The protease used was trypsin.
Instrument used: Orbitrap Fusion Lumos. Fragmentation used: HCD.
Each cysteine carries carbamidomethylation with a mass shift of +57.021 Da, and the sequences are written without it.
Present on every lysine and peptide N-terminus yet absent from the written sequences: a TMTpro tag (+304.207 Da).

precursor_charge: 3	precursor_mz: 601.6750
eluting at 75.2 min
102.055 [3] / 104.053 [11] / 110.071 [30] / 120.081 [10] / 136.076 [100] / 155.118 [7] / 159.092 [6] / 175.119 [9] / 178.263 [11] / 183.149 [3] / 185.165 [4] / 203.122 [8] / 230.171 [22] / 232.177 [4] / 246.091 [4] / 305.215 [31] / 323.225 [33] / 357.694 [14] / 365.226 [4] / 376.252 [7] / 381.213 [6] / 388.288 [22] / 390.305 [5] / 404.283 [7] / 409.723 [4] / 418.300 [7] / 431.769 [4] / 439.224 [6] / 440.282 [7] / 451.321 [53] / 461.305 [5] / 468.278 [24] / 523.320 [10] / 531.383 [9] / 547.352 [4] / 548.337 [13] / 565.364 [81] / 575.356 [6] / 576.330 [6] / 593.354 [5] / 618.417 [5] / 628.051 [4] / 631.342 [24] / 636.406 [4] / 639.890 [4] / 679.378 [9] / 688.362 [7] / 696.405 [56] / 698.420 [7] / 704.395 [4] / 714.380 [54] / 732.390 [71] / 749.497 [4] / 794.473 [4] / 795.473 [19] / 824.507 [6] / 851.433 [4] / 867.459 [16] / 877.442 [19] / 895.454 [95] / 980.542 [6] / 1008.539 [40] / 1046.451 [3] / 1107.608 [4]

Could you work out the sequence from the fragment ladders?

Precursor m/z 601.6750 at 3+ works out to 1802.003 Da neutral mass.

Here is the y series, read from the C-terminus and starting from water plus a proton (19.018):
y1 451.321: +432.303 = K(+304.21)
y2 565.364: +114.043 = N
y3 696.405: +131.041 = M
y4 795.473: +99.068 = V
What is left from the last y ion to MH+: 1007.54 = a stretch of undetermined residues

b series, read from the N-terminus, beginning at a proton (1.007):
b1 468.278: +467.271 = Y with the terminal +304.21
b2 631.342: +163.064 = Y
b3 732.390: +101.048 = T
b4 895.454: +163.064 = Y
b5 1008.539: +113.085 = L/I
b6 1107.608: +99.069 = V
Gap from the last b ion to MH+ - H2O: 677.39 = a stretch of undetermined residues

The matched sequence, YYTYLVMNK, has a theoretical mass of 1801.993 Da. The masses do not tell L from I, so that choice is not read from the ladders.

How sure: 0.99
What each peak is: 104.053 Imm-M; 136.076 Imm-Y; 246.091 internal MN; 305.215 whole tag; 440.282 a1; 451.321 y1; 468.278 b1; 547.352 y2-H2O; 548.337 y2-NH3; 565.364 y2; 631.342 b2; 679.378 y3-NH3; 696.405 y3; 704.395 a3; 714.380 b3-H2O; 732.390 b3; 795.473 y4; 867.459 a4; 877.442 b4-H2O; 895.454 b4; 980.542 a5; 1008.539 b5; 1107.608 b6